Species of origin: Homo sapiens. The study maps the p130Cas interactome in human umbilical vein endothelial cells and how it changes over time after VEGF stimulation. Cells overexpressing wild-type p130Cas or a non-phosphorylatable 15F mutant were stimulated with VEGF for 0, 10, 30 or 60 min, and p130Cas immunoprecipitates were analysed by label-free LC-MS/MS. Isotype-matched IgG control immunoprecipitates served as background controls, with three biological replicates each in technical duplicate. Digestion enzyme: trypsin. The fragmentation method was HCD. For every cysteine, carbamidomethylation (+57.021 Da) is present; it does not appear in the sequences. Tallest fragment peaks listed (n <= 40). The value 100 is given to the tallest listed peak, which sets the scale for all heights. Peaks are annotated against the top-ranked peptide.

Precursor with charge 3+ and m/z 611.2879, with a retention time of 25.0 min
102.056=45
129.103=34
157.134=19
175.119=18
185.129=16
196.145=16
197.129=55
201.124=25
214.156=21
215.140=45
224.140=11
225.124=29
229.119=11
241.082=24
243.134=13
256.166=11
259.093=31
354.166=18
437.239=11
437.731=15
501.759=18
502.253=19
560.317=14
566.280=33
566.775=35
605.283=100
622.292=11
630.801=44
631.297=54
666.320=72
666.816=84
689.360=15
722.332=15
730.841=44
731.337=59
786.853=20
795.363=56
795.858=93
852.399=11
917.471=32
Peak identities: 175.119 [y1] | 437.239 [y8^2] | 501.759 [y9^2] | 566.280 [y10^2] | 630.801 [y11^2] | 666.320 [y12^2] | 730.841 [y13^2] | 795.363 [y14^2] | 243.134 [b2] | 622.292 [y11-NH3^2] | 722.332 [y13-NH3^2] | 786.853 [y14-NH3^2] | 225.124 [b2-H2O] | 354.166 [b3-H2O] | 102.056 [a1] | 215.140 [a2] | 605.283 [parent-H2O^3] | 241.082 [internal EE-H2O] | 259.093 [internal EE] | 631.297 [y11^2 isotope] | 666.816 [y12^2 isotope] | 731.337 [y13^2 isotope] | 795.858 [y14^2 isotope]
Peptide candidates:
1. Q(deam)LEEAEEEAQRANASR [0.95]
Modified residues: deamidation on Q1; Elemental formula: C72H118N24O32; Precursor error: +4.1 ppm; Matched intensity: 72%; Bond coverage: 8 of 15; Species: Homo sapiens; Measured neutral mass: 1830.842 Da; Residues whose order the peaks leave open: Q1-L2, A9-S15